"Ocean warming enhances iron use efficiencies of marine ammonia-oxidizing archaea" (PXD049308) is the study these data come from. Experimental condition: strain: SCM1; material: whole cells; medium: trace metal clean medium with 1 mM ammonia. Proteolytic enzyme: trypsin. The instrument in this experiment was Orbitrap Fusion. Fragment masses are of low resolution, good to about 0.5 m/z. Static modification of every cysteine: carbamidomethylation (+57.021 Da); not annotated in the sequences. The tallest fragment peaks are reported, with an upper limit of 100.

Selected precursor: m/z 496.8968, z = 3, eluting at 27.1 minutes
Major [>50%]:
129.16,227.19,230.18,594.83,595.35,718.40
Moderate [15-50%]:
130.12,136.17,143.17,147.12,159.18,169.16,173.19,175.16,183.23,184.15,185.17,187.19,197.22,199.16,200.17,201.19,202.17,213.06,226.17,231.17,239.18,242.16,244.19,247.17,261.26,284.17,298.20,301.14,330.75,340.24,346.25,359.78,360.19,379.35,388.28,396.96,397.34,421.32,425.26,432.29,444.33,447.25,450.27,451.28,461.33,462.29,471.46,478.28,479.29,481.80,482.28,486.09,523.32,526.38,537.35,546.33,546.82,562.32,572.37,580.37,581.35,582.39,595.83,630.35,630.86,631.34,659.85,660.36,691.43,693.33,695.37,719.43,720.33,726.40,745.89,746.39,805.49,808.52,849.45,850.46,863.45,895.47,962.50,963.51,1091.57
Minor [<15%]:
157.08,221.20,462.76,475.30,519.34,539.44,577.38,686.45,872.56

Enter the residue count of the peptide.
12 residues.

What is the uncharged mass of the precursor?
1487.669 Da, from (m/z − 1.00728) × 3.

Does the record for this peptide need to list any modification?
None.

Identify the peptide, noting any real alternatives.
#1 NDAPELMHCFVR - 99%

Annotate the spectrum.
594.83 [y(9)^2], 718.40 [y(5)], 230.18 [b(2)], 849.45 [y(6)], 581.35 [y(4)], 175.16 [y(1)], 962.50 [y(7)], 630.35 [y(10)^2], 425.26 [y(6)^2], 719.43 [y(5) 13C], 963.51 [y(7) 13C], 202.17 [a(2)], 421.32 [y(3)], 546.33 [y(8)^2], 850.46 [y(6) 13C], 481.80 [y(7)^2], 1091.57 [y(8)], 582.39 [y(4) 13C], 301.14 [b(3)], 213.06 [b(2)-NH3], 284.17 [b(3)-NH3 or y(6)^3]